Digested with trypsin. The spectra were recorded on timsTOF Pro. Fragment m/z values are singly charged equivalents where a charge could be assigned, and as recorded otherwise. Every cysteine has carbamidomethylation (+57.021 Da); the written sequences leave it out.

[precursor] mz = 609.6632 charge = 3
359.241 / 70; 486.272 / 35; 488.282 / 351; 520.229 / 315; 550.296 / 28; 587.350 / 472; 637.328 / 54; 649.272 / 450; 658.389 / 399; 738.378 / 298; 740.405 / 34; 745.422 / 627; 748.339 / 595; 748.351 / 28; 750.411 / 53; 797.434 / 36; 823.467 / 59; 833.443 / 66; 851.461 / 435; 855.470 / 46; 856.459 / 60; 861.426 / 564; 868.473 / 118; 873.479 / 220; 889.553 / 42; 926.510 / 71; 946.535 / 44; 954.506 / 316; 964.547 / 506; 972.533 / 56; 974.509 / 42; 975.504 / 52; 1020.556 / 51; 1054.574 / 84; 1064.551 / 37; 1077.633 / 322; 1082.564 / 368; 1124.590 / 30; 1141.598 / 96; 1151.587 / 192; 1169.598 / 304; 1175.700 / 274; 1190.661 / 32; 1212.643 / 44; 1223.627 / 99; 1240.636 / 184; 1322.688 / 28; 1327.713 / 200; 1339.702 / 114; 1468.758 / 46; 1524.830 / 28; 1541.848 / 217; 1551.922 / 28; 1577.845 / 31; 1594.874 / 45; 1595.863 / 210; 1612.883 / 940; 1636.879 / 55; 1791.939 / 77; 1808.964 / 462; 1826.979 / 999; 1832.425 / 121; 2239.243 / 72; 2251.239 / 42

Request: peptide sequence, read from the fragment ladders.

Since the precursor at m/z 609.6632 has charge 3+, its neutral mass is 1825.968 Da.

The y series goes from the C-terminus, and its starting value is water plus a proton (19.018):
y ion 359.241: +340.223 = a gap (residues unknown)
y ion 488.282: +129.041 = E
y ion 587.350: +99.068 = V
y ion 658.389: +71.039 = A
y ion 745.422: +87.033 = S
y ion 873.479: +128.057 = Q
y ion 1020.556: +147.077 = F
y ion 1190.661: +170.105 = a gap, perhaps A + V, or G + L/I
y ion 1327.713: +137.052 = H
y ion 1541.848: +214.135 = a gap, perhaps L/I + T
y ion 1612.883: +71.035 = A
Interval from the last y ion to the full peptide (MH+): 214.09 = a gap, perhaps D + V

b ladder, starting at 1.007 for a proton, read from the N-terminus:
b ion 637.328: +636.321 = a gap (residues unknown)
b ion 750.411: +113.083 = L/I
b ion 954.506: +204.095 = a gap, perhaps F + G
b ion 1082.564: +128.058 = Q
b ion 1169.598: +87.034 = S
b ion 1240.636: +71.038 = A
b ion 1339.702: +99.066 = V
b ion 1468.758: +129.056 = E
How far from the last b ion to MH+ minus water? 340.21 = a gap (residues unknown)

b 750.411 plus y 1020.556 differs from the neutral mass plus two protons by 57.02 = G

From these steps alone: [gap 214.09]A[gap 214.135]HLGFQSAVE[gap 340.223]. Any L could be I.

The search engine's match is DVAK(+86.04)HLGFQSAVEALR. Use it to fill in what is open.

214.09 = DV (calculated 214.095)
214.135 = K(+86.04) (calculated 214.132)
340.223 = ALR (calculated 340.222)
Peptide mass: 1825.969 Da (calculated).

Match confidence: 90%
Peak assignments: y3 +ALR (359.241), y4 +E (488.282), y5 +V (587.350), y6 +A (658.389), y7 +S (745.422), y8 +Q (873.479), y9 +F (1020.556), y11 +LG (1190.661), y12 +H (1327.713), y13 +K(+86.04) (1541.848), y14 +A (1612.883), b5 (637.328), b6 +L (750.411), b8 +GF (954.506), b9 +Q (1082.564), b10 +S (1169.598), b11 +A (1240.636), b12 +V (1339.702), b13 +E (1468.758), y8-18 (855.470), y8-17 (856.459), y13-17 (1524.830), y14-18 (1594.874), y14-17 (1595.863), b9-18 (1064.551), b10-18 (1151.587), b12-17 (1322.688), a8 (926.510), a9 (1054.574), a10 (1141.598), a11 (1212.643), parent (1826.979)